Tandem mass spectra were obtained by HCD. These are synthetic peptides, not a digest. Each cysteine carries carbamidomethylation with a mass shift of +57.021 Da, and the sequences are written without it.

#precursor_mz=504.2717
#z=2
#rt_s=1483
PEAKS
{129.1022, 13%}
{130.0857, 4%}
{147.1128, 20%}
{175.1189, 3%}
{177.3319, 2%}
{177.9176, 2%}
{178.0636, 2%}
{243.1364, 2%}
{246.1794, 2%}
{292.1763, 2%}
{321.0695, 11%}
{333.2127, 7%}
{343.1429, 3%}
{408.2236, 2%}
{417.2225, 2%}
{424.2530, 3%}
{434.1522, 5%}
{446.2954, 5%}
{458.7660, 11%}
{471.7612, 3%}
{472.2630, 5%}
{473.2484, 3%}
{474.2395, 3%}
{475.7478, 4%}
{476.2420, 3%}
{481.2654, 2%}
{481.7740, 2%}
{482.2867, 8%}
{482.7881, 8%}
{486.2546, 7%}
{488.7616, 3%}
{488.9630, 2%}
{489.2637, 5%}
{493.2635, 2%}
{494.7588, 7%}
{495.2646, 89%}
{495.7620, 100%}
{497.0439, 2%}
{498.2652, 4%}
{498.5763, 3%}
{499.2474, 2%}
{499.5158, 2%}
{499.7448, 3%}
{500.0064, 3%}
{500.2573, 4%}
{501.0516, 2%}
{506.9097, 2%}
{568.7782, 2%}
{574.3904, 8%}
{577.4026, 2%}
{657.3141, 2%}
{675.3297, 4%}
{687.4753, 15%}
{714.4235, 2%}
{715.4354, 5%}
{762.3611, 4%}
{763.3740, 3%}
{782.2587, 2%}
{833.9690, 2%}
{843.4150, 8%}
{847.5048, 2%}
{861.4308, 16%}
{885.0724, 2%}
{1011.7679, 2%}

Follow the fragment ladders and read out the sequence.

Precursor m/z 504.2717 at 2+ works out to 1006.529 Da neutral mass.

y ladder (C-terminus first), start = water + proton (19.018):
y1 147.1128: +128.0950 = K
y2 246.1794: +99.0666 = V
y3 333.2127: +87.0333 = S
y4 446.2954: +113.0827 = L/I
y5 574.3904: +128.0950 = K
y6 687.4753: +113.0849 = L/I
y7 847.5048: +160.0295 = C(+57.02)
Difference between MH+ and the last y ion: 160.03 = C(+57.02)

b series, reading in from the N-terminus, initial value a proton (1.007):
b2 321.0695: +320.0622 = perhaps C(+57.02) + C(+57.02)
b3 434.1522: +113.0827 = L/I
b5 675.3297: +241.1775 = tentatively K + L/I, order unknown
b6 762.3611: +87.0314 = S
b7 861.4308: +99.0697 = V
Whole peptide (MH+, less water) minus the last b ion: 128.09 = K

Matched peptide: CCLKLSVK. Calculated mass: 1006.530 Da. The steps do not tell L from I, so the letters chosen there are not shown by the ladders.

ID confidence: very high
Fragment ions: 129.1022 (y1-18), 130.0857 (y1-17), 147.1128 (y1), 246.1794 (y2), 321.0695 (b2), 333.2127 (y3), 424.2530 (y7^2), 434.1522 (b3), 446.2954 (y4), 495.2646 (prec-18^2), 495.7620 (prec-17^2), 574.3904 (y5), 657.3141 (b5-18), 675.3297 (b5), 687.4753 (y6), 762.3611 (b6), 843.4150 (b7-18), 847.5048 (y7), 861.4308 (b7)